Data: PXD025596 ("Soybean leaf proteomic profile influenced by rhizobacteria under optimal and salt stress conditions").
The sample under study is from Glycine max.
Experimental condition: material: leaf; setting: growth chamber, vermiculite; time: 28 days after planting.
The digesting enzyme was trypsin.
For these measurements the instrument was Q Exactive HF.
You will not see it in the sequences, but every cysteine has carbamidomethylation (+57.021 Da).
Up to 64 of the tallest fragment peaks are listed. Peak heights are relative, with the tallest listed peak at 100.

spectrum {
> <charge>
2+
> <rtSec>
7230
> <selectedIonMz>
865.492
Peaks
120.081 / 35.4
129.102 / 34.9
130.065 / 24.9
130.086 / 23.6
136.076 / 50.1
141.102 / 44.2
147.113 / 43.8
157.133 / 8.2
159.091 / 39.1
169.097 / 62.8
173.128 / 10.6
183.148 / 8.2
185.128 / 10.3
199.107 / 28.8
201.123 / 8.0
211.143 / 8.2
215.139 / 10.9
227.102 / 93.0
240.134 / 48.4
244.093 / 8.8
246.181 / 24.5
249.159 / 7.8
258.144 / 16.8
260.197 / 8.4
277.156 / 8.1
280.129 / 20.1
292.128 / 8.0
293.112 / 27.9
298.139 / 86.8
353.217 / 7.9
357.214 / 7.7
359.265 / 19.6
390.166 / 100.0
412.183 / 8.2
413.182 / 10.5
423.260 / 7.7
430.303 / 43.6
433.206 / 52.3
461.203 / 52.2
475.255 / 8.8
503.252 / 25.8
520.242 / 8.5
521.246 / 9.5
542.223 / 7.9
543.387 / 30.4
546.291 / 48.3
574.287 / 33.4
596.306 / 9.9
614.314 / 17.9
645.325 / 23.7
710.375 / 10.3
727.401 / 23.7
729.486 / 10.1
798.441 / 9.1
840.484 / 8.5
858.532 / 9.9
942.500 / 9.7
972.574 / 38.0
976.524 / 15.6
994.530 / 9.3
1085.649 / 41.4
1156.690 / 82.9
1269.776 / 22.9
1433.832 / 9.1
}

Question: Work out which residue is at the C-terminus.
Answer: Lysine (K).

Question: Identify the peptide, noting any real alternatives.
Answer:
1. APEYLALNESVIALVK (99%)

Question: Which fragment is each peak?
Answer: {"129.102": "y1-H2O", "130.086": "y1-NH3", "136.076": "immonium Y", "141.102": "a2", "147.113": "y1", "157.133": "internal LA-CO", "169.097": "b2", "185.128": "internal LA", "199.107": "internal PE-CO", "227.102": "internal PE", "244.093": "internal NE", "246.181": "y2", "249.159": "internal YL-CO", "277.156": "internal YL", "280.129": "b3-H2O", "293.112": "internal EY", "298.139": "b3", "359.265": "y3", "390.166": "internal PEY", "430.303": "y4", "433.206": "a4", "461.203": "b4", "503.252": "internal PEYL", "543.387": "y5", "546.291": "a5", "574.287": "b5", "645.325": "b6", "729.486": "y7", "858.532": "y8", "972.574": "y9", "1085.649": "y10", "1156.690": "y11", "1269.776": "y12"}
Apparently also in the isolation window: GTVVVGGSHSIPEWEISGFVEYIK, charge 3, m/z 864.11; its peaks: b3 258.144, y2 260.197, b4 357.214, y3 423.260, y6 798.441, b11 994.530